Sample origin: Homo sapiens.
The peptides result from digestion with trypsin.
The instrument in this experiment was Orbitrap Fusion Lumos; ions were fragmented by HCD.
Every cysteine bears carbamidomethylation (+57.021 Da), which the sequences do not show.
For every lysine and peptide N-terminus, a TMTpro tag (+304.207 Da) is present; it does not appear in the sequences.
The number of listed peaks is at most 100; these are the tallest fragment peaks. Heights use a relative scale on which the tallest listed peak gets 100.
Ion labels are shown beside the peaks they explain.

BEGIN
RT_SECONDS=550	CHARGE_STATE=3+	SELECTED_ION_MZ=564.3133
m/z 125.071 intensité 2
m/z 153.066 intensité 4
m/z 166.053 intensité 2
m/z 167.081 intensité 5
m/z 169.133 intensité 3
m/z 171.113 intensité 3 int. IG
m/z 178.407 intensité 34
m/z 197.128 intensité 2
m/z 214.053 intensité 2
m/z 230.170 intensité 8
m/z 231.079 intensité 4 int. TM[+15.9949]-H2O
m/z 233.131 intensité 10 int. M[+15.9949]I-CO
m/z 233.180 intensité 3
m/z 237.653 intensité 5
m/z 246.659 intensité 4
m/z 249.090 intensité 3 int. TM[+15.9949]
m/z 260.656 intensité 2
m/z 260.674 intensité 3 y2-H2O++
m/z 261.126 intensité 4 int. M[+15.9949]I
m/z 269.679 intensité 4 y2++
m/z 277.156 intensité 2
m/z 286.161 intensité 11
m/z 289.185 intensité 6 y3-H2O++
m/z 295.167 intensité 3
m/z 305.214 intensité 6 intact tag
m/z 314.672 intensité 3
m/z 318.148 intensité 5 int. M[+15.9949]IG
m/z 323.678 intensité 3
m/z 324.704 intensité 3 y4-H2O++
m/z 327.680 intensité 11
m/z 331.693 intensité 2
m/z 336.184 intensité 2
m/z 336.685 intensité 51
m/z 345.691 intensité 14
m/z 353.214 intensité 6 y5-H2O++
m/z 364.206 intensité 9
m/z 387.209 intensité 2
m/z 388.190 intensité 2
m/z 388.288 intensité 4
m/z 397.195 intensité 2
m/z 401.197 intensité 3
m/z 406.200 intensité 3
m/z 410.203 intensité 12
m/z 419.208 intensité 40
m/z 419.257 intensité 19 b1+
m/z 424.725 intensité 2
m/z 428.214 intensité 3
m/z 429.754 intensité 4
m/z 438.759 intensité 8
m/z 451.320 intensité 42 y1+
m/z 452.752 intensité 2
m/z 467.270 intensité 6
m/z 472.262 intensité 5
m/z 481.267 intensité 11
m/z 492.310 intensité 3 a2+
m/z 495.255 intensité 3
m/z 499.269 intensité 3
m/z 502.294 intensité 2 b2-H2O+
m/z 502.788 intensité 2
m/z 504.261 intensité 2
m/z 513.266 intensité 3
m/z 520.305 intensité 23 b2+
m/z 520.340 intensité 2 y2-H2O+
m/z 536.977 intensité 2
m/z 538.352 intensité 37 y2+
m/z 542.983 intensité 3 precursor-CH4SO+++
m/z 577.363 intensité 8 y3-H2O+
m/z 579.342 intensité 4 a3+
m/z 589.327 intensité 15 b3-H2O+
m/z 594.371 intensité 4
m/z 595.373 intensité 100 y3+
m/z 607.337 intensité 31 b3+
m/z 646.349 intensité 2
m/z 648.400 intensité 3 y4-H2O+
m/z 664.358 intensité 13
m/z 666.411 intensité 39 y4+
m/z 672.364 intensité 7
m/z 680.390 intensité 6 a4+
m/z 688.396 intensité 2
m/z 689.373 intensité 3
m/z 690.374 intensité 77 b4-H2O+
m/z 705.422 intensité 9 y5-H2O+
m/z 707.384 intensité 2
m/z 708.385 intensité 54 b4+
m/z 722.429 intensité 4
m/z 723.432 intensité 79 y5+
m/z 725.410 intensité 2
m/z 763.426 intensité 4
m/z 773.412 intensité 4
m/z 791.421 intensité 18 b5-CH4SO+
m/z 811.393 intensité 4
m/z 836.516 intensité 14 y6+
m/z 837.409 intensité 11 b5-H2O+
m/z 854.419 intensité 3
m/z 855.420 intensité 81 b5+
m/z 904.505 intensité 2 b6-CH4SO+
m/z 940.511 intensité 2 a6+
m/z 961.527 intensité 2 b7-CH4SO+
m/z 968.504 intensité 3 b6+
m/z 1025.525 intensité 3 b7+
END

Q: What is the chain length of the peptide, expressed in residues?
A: Residue count: 11.

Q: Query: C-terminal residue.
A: K (lysine).

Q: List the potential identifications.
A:
1. NTSTM[+15.9949]IGAGSK | near certain

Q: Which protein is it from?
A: Serine/threonine-protein kinase PAK 1 (PAK1, Q13153), residues 19 to 29.

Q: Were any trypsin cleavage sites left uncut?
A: Missed sites: 0.

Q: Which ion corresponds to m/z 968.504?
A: Peak m/z 968.504 -> b6+: the first 6 residues (NTSTMI), charge 1+.